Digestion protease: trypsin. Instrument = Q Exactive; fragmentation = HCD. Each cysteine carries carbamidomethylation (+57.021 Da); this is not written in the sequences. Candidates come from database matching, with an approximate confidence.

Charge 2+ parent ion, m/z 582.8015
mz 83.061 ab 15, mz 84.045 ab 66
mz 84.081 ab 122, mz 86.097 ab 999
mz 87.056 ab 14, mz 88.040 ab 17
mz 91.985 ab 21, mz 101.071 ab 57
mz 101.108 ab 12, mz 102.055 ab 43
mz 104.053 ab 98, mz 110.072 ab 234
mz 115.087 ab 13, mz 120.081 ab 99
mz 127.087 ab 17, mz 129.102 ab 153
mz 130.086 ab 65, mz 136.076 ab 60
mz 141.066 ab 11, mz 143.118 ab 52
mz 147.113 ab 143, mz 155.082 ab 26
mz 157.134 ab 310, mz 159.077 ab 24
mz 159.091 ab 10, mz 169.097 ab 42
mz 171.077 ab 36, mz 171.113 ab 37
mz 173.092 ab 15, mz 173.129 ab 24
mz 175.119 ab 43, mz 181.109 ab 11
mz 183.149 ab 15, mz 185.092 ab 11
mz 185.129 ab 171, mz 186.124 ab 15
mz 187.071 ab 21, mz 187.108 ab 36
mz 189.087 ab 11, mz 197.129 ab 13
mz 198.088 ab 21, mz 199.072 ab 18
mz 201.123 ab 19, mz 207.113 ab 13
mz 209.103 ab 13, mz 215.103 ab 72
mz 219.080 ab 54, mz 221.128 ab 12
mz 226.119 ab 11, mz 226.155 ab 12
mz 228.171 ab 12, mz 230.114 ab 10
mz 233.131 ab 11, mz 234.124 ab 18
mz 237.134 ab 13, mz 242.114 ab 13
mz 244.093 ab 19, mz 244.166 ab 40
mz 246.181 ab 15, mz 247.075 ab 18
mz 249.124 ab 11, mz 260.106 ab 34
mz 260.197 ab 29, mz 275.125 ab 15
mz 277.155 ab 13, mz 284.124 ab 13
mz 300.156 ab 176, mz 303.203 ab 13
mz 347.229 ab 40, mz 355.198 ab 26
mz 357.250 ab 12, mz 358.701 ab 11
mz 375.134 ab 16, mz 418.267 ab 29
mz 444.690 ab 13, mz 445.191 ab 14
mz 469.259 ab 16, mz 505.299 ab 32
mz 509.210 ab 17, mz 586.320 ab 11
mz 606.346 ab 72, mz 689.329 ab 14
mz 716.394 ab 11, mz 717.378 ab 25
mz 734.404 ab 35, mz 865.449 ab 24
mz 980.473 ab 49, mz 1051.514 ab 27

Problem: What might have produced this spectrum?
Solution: IADMQTSASLK
Chance of being right: 99%
Other possibilities: nothing close

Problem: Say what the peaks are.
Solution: 84.045 (imm Q-NH3), 84.081 (imm K-NH3), 86.097 (imm L/I), 88.040 (imm D), 101.071 (imm Q), 101.108 (imm K), 104.053 (imm M), 129.102 (y1-H2O), 130.086 (y1-NH3), 141.066 (int. SA-H2O), 147.113 (y1), 157.134 (a2), 159.077 (int. SA), 171.077 (int. TS-H2O), 173.129 (int. SL-CO), 185.129 (b2), 187.071 (int. AD), 189.087 (int. TS), 201.123 (int. SL), 219.080 (int. DM-CO), 230.114 (int. QT), 247.075 (int. DM), 260.106 (int. MQ), 260.197 (y2), 300.156 (b3), 347.229 (y3), 358.701 (y7-H2O++), 375.134 (int. DMQ), 418.267 (y4), 505.299 (y5), 606.346 (y6), 716.394 (y7-H2O), 717.378 (y7-NH3), 734.404 (y7), 865.449 (y8), 980.473 (y9), 1051.514 (y10)

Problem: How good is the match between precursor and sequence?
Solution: The calculated value is m/z 582.8001, and the resulting error is +2.4 ppm.